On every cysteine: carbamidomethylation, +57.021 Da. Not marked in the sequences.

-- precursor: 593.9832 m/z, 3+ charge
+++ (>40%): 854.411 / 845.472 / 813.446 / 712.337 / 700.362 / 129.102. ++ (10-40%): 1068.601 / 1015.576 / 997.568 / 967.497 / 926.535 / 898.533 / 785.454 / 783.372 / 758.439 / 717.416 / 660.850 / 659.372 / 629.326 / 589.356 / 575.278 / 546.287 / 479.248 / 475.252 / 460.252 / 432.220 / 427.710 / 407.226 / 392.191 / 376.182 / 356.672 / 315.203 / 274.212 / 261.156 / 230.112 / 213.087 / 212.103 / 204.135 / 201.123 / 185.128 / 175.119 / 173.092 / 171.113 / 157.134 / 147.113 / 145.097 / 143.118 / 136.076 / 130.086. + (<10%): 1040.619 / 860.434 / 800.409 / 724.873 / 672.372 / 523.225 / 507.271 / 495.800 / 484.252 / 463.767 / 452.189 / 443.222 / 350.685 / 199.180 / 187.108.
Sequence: RETLEALLAAHDQAGGK
P(correct): 0.99
Modified residues: none; Monoisotopic mass: 1778.9275 Da; Explained intensity: 62%; Bond coverage: 12 of 16; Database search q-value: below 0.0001; From protein: Bifunctional protein GlmU (glmU, Q1DCI1); Organism: Myxococcus xanthus; Measured neutral mass: 1778.928 Da; Order not fixed by the main ion series: R1-E5
Matched peaks:
700.362  b6
813.446  b7
854.411  y9
712.337  y7
129.102  y1-H2O
629.326  b5
783.372  y8
356.672  y7++
575.278  y6
147.113  y1
926.535  b8
427.710  y9++
785.454  a7
1068.601  b10
967.497  y10
392.191  y8++
130.086  y1-NH3
261.156  y3
997.568  b9
407.226  b7++
460.252  y5
204.135  y2
185.128  int AL
660.850  b12++
898.533  a8
157.134  int AL-CO
463.767  b8++
484.252  y10++
350.685  b6++
724.873  b13++
443.222  y5-NH3
187.108  y2-NH3
672.372  a6
452.189  int AHDQ

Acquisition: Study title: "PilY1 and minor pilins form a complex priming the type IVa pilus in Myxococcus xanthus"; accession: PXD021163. Species of origin: Myxococcus xanthus DK 1622. Recorded for this sample: strain: DK1622 derivative. Digestion of the proteins employed trypsin. Instrument = Q Exactive.